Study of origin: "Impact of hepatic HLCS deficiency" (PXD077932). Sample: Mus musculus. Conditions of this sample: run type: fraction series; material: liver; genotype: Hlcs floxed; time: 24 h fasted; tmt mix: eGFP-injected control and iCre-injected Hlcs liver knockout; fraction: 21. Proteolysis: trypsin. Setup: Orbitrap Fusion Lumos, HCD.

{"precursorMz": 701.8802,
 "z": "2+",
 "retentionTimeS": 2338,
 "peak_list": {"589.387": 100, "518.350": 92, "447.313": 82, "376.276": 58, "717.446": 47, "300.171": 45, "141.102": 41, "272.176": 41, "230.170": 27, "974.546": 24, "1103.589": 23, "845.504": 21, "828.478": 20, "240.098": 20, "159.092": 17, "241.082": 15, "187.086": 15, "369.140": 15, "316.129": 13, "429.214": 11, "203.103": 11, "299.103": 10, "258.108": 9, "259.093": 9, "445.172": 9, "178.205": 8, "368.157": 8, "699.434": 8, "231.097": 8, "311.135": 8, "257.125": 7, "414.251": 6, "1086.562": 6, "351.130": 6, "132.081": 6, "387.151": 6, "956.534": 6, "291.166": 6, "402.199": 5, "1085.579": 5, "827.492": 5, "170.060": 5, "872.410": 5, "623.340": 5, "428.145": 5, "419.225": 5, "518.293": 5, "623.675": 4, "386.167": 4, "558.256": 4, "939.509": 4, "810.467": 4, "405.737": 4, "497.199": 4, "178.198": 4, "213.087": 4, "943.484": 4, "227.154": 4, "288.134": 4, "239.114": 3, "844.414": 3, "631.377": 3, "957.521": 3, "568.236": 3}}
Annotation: 589.387 y4; 518.350 y3; 447.313 y2; 376.276 y1; 717.446 y5; 300.171 b2; 272.176 a2; 230.170 cleaved tag; 974.546 y7; 1103.589 y8; 845.504 y6; 828.478 y6-NH3; 240.098 internal EQ-H2O; 159.092 W immonium; 241.082 internal EE-H2O; 369.140 internal EEQ-H2O; 316.129 internal WE; 429.214 b3; 258.108 internal EQ; 259.093 internal EE; 445.172 internal WEE; 368.157 internal EQQ-H2O; 231.097 internal EE-CO; 257.125 internal QQ; 1086.562 y8-NH3; 387.151 internal EEQ; 956.534 y7-H2O; 1085.579 y8-H2O; 386.167 internal EQQ; 558.256 b4; 288.134 internal WE-CO; 957.521 y7-NH3
Potential peptides:
#1 LWEEQQAAAK[+229.1629]	99%
Formula: C60[13C]4H100N15[15N]O19
Mass error: +0.2 ppm
Intensity explained: 78%
Cleavages seen: 8 of 9
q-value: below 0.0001
Source protein: Glucosidase 2 subunit beta (Prkcsh, O08795)
Species: Mus musculus
Measured neutral mass: 1401.746 Da
Order not shown by the fragments: L1-W2